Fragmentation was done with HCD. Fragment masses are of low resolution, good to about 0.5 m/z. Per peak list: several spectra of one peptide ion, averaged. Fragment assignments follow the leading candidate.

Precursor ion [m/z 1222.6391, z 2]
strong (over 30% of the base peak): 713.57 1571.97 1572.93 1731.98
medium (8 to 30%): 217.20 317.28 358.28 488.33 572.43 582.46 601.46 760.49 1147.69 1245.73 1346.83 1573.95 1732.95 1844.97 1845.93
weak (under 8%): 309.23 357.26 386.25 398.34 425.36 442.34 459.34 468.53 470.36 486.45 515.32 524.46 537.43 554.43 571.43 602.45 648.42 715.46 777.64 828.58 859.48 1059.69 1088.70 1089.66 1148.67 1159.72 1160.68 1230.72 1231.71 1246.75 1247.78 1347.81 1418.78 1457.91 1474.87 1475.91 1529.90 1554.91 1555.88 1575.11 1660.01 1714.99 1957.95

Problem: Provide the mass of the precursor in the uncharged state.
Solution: 2443.264 Da. Working: subtract the proton mass 1.00728 from the m/z, then multiply by 2.

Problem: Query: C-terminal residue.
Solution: Residue: arginine (R).

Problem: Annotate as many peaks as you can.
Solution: 317.28 (y3 +AAR) | 828.58 (y8) | 1059.69 (y10 +C(cam)A) | 1245.73 (y12 +VS) | 1346.83 (y13 +T) | 1474.87 (y14 +Q) | 1571.97 (y15 +P) | 1731.98 (y16 +C(cam)) | 358.28 (b3 +MLL) | 398.34 (y4-H2O) | 1457.91 (y14-NH3) | 1554.91 (y15-NH3) | 777.64 (y15-H2O²⁺) | 217.20 (a2) | 459.34 (a4) | 572.43 (a5) | 582.46 (b5-H2O or y6-H2O) | 713.57 (y7 or b6) | 1844.97 (b16 or y17) | 1246.75 (y12+i) | 1347.81 (y13+i) | 1475.91 (y14+i) | 1555.88 (y15-NH3+i) | 1572.93 (y15+i) | 1732.95 (y16+i)

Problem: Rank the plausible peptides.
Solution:
1) MLLELLC(cam)PQTVSC(cam)ADILAVAAR (prob. 99%)

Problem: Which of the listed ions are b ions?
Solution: b3.

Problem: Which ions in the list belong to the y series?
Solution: y3, y8, y10, y12, y13, y14, y15 and y16.

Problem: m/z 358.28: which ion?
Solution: The signal at m/z 358.28 is annotated b3: the first 3 residues (MLL), charge 1+.